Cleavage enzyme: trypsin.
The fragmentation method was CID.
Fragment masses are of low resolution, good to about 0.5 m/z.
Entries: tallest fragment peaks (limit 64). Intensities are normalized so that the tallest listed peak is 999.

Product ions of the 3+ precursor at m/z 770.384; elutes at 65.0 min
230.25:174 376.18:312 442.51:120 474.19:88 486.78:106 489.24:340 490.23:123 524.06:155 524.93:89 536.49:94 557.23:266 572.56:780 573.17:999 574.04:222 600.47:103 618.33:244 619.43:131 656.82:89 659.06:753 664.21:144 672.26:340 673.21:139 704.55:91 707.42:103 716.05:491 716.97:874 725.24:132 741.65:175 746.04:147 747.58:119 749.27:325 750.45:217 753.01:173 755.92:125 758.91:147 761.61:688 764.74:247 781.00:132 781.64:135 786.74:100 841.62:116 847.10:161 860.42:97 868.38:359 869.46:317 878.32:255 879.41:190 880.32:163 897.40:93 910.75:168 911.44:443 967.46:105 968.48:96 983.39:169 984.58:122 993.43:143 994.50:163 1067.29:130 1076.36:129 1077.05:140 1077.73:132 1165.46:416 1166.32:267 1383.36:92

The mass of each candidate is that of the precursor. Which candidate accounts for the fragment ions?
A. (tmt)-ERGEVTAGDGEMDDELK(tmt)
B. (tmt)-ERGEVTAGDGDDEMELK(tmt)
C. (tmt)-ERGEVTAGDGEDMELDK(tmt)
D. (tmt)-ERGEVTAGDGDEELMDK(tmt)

(tmt)-ERGEVTAGDGDDEMELK(tmt) (B).

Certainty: confident, 99%
Annotated peaks: 376.18 -> y1; 486.78 -> b7++; 489.24 -> y2; 490.23 -> y2 13C; 573.17 -> b9++; 618.33 -> y3; 619.43 -> y3 13C; 659.06 -> b11++; 707.42 -> b12-H2O++; 716.05 -> b12++; 749.27 -> y4; 781.00 -> b13++; 860.42 -> y5-H2O or y14-H2O++; 878.32 -> y5; 910.75 -> b15++; 967.46 -> b16++; 993.43 -> y6; 1165.46 -> y8; 1166.32 -> y8 13C